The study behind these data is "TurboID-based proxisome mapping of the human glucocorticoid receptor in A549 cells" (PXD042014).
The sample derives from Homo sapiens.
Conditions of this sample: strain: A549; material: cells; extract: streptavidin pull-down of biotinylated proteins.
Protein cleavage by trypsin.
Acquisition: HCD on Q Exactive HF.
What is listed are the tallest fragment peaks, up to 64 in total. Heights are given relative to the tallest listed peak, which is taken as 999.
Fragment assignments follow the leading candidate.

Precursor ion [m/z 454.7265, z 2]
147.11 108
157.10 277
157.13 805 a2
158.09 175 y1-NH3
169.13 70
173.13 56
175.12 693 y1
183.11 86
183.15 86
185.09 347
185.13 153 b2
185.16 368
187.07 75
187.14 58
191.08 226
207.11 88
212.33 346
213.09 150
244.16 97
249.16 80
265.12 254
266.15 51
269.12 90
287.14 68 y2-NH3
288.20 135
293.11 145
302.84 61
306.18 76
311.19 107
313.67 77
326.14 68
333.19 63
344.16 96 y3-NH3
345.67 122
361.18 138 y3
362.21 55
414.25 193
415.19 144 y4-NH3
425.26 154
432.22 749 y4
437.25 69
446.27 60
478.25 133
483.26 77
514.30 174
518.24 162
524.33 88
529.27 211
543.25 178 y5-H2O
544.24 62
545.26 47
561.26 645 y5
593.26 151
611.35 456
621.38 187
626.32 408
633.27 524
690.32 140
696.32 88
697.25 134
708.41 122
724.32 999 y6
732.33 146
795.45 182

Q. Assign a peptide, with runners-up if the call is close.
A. ALYEAGER
Confidence in the match: very high

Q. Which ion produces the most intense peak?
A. m/z 724.32 corresponds to y6, i.e. the last 6 residues (YEAGER), charge 1+.

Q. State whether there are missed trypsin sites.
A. No missed cleavages.

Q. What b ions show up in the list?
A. b2.

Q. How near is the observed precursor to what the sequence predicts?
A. Error -1.6 ppm vs. calculated m/z 454.7272.